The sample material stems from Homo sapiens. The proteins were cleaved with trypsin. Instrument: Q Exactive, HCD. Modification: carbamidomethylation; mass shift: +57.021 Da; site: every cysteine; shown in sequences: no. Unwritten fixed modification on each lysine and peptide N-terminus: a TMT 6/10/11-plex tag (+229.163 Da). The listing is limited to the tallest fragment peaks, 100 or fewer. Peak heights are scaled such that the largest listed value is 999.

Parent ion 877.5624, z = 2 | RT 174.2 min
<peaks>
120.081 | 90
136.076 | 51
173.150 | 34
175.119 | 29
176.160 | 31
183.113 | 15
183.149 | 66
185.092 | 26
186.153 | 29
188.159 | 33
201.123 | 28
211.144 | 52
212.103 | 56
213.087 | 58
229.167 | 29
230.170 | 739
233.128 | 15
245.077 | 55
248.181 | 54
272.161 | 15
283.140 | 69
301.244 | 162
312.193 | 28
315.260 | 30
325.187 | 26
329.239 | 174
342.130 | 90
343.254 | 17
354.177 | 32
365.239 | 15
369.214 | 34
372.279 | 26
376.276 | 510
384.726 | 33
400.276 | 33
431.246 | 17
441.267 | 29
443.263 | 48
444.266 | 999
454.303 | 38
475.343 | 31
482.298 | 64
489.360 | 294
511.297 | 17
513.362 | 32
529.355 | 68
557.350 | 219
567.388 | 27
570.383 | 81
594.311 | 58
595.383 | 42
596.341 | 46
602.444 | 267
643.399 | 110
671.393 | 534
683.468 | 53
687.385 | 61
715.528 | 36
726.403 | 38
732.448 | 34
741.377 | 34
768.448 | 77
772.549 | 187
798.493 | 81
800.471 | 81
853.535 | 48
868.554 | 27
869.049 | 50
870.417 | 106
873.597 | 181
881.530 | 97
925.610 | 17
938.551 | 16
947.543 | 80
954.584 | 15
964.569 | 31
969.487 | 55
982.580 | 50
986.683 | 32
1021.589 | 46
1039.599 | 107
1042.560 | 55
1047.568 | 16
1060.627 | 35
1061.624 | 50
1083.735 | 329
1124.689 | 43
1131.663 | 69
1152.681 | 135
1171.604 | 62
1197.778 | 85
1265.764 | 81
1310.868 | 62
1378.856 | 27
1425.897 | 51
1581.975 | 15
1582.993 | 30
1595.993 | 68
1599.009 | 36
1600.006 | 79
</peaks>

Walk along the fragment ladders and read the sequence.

Given a precursor m/z of 877.5624 and a charge of 2+, the neutral mass equals 1753.110 Da.

y fragments, read from the C-terminus, starting with one water and one proton (19.018):
y1 376.276: +357.258 = K(+229.16)
y2 489.360: +113.084 = L/I
y3 602.444: +113.084 = L/I
y4 715.528: +113.084 = L/I
y5 772.549: +57.021 = G
y6 873.597: +101.048 = T
y7 986.683: +113.086 = L/I
y8 1083.735: +97.052 = P
y9 1197.778: +114.043 = N
y10 1310.868: +113.090 = L/I
y11 1425.897: +115.029 = D
Subtract the last y ion from the whole peptide (MH+): 328.22 = V with the terminal +229.16

b series, reading in from the N-terminus, initial value a proton (1.007):
b1 329.239: +328.232 = V with the terminal +229.16
b2 444.266: +115.027 = D
b3 557.350: +113.084 = L/I
b4 671.393: +114.043 = N
b5 768.448: +97.055 = P
b6 881.530: +113.082 = L/I
b7 982.580: +101.050 = T
b8 1039.599: +57.019 = G
b9 1152.681: +113.082 = L/I
b10 1265.764: +113.083 = L/I
b11 1378.856: +113.092 = L/I
Difference between MH+ less water and the last b ion: 357.25 = K(+229.16)

Match: VDINPLTGIILK, calculated mass 1753.112 Da. Note that the steps do not separate L from I.

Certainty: 99%
Fragment matches:
  183.149 internal-PL-CO
  211.144 internal-PL
  212.103 internal-NP
  230.170 cleaved tag
  272.161 internal-LTG
  301.244 a1
  312.193 internal-PLT
  325.187 internal-INP
  329.239 b1
  369.214 internal-PLTG
  376.276 y1
  444.266 b2
  482.298 internal-PLTGI
  489.360 y2
  529.355 a3
  557.350 b3
  595.383 internal-PLTGII
  602.444 y3
  643.399 a4
  671.393 b4
  715.528 y4
  768.448 b5
  772.549 y5
  853.535 a6
  868.554 parent-H2O^2+
  869.049 parent-NH3^2+
  873.597 y6
  881.530 b6
  954.584 a7
  964.569 b7-H2O
  982.580 b7
  986.683 y7
  1021.589 b8-H2O
  1039.599 b8
  1083.735 y8
  1124.689 a9
  1152.681 b9
  1197.778 y9
  1265.764 b10
  1310.868 y10
  1378.856 b11
  1425.897 y11